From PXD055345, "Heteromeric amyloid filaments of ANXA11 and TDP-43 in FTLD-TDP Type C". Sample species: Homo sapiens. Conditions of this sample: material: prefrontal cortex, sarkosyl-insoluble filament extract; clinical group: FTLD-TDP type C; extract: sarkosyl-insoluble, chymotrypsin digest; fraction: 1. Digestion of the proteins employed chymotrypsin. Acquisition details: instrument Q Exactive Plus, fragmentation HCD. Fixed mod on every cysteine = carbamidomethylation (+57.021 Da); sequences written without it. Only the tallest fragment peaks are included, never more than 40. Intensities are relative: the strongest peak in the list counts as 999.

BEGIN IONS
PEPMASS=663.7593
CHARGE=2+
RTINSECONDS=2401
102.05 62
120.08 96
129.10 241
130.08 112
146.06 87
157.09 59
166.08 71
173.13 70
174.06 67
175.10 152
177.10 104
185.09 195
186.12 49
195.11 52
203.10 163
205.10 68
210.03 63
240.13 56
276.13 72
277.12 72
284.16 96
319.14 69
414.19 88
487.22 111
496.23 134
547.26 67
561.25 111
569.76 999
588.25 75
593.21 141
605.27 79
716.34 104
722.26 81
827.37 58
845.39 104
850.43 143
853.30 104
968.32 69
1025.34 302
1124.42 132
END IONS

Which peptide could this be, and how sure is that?
TTVGDMEGCGHY
Match probability: 99%
Competing matches: none

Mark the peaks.
185.09 b(2)-H2O
203.10 b(2)
284.16 b(3)-H2O
319.14 y(2)
593.21 y(5)
722.26 y(6)
853.30 y(7)
968.32 y(8)
1025.34 y(9)
1124.42 y(10)

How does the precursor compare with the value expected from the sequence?
Against the calculated m/z of 663.7581, the error is +1.8 ppm.

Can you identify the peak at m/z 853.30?
The peak at m/z 853.30 is the ion y(7), which here means the last 7 residues (MEGCGHY), charge 1+.